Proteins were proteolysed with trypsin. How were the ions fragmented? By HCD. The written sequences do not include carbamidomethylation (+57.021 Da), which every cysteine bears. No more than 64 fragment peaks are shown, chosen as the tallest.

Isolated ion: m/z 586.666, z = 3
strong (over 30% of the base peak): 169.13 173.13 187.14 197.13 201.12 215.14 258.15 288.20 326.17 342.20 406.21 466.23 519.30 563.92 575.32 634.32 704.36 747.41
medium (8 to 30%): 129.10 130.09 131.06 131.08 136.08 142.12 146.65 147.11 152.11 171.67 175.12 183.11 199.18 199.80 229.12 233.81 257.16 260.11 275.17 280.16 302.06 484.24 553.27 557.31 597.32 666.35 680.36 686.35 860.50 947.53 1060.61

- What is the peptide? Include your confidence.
  LTPVESALSLLDLMQK, 99%

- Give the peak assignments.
  y1 = 147.11; y2 = 275.17; y3 = 406.21; y4 = 519.30; y5 = 634.32; y6 = 747.41; y7 = 860.50; y8 = 947.53; y9 = 1060.61; b2 = 215.14; y1-H2O = 129.10; y1-NH3 = 130.09; y2-H2O = 257.16; y2-NH3 = 258.15; b2-H2O = 197.13; b7-H2O = 680.36; a2 = 187.14; int LS-CO = 173.13; int LS-H2O = 183.11; int LS = 201.12; int VE = 229.12; int MQ = 260.11; int PVE = 326.17; int LLD = 342.20; int PVESA = 484.24

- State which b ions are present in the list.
  b2.